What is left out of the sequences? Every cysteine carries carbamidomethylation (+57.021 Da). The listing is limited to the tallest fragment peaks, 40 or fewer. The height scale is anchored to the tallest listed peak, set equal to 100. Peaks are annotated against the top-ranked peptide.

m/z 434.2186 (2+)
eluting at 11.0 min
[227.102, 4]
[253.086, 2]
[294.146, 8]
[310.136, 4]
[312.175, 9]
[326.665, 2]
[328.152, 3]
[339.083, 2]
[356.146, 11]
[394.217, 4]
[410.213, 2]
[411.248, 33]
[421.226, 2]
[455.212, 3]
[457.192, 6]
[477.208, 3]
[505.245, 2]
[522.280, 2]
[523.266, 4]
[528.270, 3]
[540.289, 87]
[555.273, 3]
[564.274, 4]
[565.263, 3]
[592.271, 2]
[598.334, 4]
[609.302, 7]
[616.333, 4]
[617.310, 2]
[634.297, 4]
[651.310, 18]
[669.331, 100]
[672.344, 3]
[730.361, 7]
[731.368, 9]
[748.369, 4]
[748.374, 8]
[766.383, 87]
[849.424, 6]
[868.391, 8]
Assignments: [(312.18, "y2"), (411.25, "y3"), (540.29, "y4"), (669.33, "y5"), (766.38, "y6"), (328.15, "b3"), (457.19, "b4"), (394.22, "y3-NH3"), (522.28, "y4-H2O"), (523.27, "y4-NH3"), (748.37, "y6-H2O"), (310.14, "b3-H2O"), (227.10, "internal PE"), (356.15, "internal PEE"), (455.21, "internal PEEV"), (592.27, "internal PEEVH")]
Suggested sequence: TPEEVHR (confidence 0.99)
Modified residues: none
Molecular formula: C36H58N12O13
Theoretical neutral mass: 866.4246 Da
Mass error: -2.3 ppm
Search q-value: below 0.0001
Protein match: DUF885 domain-containing protein (CCNA_03148, A0A0H3CAV8)
Observed mass: 866.423 Da
Order not fixed by the main ion series: H6-R7

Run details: Biological source: Caulobacter vibrioides NA1000. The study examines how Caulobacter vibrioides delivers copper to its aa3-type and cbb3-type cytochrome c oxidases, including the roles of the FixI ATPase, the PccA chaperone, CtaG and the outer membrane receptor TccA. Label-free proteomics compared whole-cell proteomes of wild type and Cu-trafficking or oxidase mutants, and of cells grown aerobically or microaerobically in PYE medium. The sample: strain: NA1000; material: whole cells. Digestion of the proteins employed trypsin. The mass spectrometer was timsTOF Pro.